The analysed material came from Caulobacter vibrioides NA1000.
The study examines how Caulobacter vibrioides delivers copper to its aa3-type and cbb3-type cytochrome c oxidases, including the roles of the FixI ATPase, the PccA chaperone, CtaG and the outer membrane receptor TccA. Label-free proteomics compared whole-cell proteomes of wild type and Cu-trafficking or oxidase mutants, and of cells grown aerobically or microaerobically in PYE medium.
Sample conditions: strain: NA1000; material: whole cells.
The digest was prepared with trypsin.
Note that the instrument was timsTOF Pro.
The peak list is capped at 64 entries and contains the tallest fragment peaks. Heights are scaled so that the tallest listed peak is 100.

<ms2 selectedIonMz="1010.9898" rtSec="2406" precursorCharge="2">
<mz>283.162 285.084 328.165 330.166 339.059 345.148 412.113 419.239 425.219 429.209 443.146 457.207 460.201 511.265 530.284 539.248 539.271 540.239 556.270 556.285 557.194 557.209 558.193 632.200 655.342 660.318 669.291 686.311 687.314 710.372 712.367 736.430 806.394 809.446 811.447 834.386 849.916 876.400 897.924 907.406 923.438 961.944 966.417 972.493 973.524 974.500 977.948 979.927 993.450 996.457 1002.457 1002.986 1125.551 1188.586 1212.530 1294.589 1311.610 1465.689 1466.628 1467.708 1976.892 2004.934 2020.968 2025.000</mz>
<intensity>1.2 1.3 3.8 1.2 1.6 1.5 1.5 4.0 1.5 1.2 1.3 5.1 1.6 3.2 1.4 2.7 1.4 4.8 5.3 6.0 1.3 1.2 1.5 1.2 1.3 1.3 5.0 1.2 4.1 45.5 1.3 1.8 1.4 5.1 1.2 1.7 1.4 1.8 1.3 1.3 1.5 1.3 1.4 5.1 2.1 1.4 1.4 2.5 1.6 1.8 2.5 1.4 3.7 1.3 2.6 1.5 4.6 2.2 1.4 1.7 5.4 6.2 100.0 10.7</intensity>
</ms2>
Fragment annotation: y3 +PFR (419.24), y6 +PGH (710.37), y7 +V (809.45), y8 +Y (972.49), b4 (457.21), b5 +V (556.27), b6 +M (687.31), b7 +F (834.39), b10 +SQY (1212.53), b11 +V (1311.61), b13 +PG (1465.69), y4-NH3 (539.27), b5-NH3 (539.25), b6-H2O (669.29), b11-NH3 (1294.59), a4 (429.21), p-NH3^2 (1002.46), p (2020.97)
Top hit: DINNVMFSQYVPGHPFR
Conf.: secure
Mods: none; Chemical formula: C92H133N25O25S; Error: +1.3 ppm; Bonds covered: 9 of 16; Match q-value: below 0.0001; Organism: Caulobacter vibrioides; Neutral mass: 2019.965 Da